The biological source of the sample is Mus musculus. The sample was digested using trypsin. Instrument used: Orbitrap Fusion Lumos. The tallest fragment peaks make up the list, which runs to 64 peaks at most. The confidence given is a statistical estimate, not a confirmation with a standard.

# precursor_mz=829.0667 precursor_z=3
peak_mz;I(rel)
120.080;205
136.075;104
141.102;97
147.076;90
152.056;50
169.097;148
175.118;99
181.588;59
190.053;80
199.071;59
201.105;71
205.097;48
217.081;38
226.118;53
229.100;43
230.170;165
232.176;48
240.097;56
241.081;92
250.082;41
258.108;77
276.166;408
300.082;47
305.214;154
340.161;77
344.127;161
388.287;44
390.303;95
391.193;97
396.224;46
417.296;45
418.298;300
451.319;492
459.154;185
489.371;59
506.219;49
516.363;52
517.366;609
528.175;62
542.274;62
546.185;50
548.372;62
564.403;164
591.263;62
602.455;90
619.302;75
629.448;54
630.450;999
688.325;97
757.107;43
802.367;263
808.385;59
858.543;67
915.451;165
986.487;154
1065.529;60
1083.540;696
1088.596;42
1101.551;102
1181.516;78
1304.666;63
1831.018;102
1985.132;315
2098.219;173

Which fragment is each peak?
175.118 = y1, 276.166 = y2, 391.193 = y3, 506.219 = y4, 619.302 = y5, 1181.516 = y10, 591.263 = y10++, 418.298 = b1, 517.366 = b2, 630.450 = b3, 858.543 = b5, 1088.596 = b7, 1304.666 = b9, 688.325 = y6-H3PO4, 802.367 = y7-H3PO4, 915.451 = y8-H3PO4, 986.487 = y9-H3PO4, 1083.540 = y10-H3PO4, 542.274 = y10-H3PO4++, 390.303 = a1, 489.371 = a2, 602.455 = a3, 141.102 = int PA-CO, 169.097 = int PA, 199.071 = int SE-H2O, 201.105 = int PM-CO, 217.081 = int SE, 229.100 = int PM, 344.127 = int PMD, 396.224 = int PALN, 459.154 = int PMDD, 546.185 = int PMDDS, 305.214 = cleaved tag

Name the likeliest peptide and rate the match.
[+304.2071]-LVLPMDDSEPALNS[+79.9663]LDDTR
P(correct): 0.99
Lower-ranked matches: none found

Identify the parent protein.
Sodium/hydrogen exchanger 6 (Slc9a6, A1L3P4), residues 680 to 698.

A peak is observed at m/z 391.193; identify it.
m/z 391.193 is labelled y3, which refers to the last 3 residues (DTR), charge 1+.

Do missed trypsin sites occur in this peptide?
There are none.

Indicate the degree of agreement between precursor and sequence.
The calculated m/z comes out at 829.0666, for an error of +0.1 ppm.